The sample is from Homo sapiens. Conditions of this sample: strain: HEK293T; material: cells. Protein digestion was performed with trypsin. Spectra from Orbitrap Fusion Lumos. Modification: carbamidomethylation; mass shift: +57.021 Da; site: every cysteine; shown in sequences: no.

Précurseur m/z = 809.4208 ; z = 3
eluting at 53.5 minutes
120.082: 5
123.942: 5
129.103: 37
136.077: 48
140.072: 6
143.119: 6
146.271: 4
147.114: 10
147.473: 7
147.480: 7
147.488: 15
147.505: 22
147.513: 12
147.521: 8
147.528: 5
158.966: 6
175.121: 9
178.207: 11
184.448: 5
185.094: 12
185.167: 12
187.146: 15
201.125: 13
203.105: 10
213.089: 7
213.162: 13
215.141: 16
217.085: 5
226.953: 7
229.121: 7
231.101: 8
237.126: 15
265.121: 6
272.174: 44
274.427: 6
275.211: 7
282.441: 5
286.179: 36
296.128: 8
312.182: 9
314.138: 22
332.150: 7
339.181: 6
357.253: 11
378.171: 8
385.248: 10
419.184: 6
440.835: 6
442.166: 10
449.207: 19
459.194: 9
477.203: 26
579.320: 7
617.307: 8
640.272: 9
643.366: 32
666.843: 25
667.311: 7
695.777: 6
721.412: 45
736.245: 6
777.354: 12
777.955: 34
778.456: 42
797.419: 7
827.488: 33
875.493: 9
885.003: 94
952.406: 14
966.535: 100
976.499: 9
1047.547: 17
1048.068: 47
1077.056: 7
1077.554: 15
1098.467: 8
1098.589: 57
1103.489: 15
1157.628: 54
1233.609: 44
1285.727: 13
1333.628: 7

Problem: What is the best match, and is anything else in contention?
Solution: ETTYYDVLGVKPNATQEELKK
How sure: 0.99

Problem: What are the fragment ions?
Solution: y1 (147.11), y2 (275.21), y7 (875.49), y10 (1157.63), y10(2+) (579.32), y11 (1285.73), y11(2+) (643.37), y13(2+) (721.41), y14(2+) (777.96), y15(2+) (827.49), y16(2+) (885.00), y17(2+) (966.54), y18(2+) (1048.07), y19(2+) (1098.59), b2 (231.10), b3 (332.15), y1-H2O (129.10), b2-H2O (213.09), b3-H2O (314.14), b4-H2O (477.20), b5-H2O (640.27), a2 (203.11), int. VL-CO (185.17), int. VL (213.16), int. TY-CO (237.13), int. TY (265.12), int. YDV (378.17), int. YYD (442.17), Imm-Y (136.08), y14(2+)+i (778.46)

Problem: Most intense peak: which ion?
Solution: mz=966.535; ion=y17(2+); description=the last 17 residues (YDVLGVKPNATQEELKK), charge 2+

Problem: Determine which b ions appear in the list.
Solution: b2 and b3.

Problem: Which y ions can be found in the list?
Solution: y1, y2, y7, y10, y11, y13, y14, y15, y16, y17, y18 and y19.

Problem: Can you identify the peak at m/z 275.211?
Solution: m/z 275.211 is labelled y2, which refers to the last 2 residues (KK), charge 1+.